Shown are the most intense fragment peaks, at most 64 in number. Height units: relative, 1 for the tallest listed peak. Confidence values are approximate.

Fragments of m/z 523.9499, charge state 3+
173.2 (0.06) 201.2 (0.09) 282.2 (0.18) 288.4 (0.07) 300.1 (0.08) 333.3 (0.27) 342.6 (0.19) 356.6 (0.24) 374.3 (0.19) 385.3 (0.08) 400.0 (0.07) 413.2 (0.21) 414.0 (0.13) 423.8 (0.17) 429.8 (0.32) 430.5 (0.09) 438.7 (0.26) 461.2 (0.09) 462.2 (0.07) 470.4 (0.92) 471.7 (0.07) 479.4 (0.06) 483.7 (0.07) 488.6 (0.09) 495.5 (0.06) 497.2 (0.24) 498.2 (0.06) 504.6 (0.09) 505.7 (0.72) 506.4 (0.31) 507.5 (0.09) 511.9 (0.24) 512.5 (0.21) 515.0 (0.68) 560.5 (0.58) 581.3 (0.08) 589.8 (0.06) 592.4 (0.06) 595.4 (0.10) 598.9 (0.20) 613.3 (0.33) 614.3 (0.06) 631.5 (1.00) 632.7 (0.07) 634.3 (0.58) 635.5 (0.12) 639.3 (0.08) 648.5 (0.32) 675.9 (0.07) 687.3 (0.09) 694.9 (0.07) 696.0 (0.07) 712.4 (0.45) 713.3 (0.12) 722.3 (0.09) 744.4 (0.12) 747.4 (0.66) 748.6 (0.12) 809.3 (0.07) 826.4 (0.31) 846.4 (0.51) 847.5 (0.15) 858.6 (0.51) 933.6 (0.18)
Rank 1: QQLQDVNLAWVQK
Chance of being right: 0.99
Modified residues: none
Share of listed intensity explained: 46%
Bonds covered: 7 of 12
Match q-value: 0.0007
Measured neutral mass: 1568.828 Da
Stretches of unproven order: Q1-D5, Q12-K13
Assignments: [(356.6, "b6²⁺"), (374.3, "y3"), (429.8, "y7²⁺"), (470.4, "b8²⁺"), (479.4, "y8²⁺"), (505.7, "b9²⁺"), (560.5, "y4"), (595.4, "b5-H2O"), (598.9, "b10²⁺"), (613.3, "b5"), (631.5, "y5"), (639.3, "b11-H2O²⁺"), (648.5, "b11²⁺"), (712.4, "b6 or b12²⁺"), (744.4, "y6"), (826.4, "b7"), (858.6, "y7")]

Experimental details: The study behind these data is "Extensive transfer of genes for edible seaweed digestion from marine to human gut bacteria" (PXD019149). The sample originates from Bacteroides thetaiotaomicron. Digestion: trypsin. Instrument: LTQ Orbitrap Classic, CID. Fragment m/z values are accurate only to about 0.5.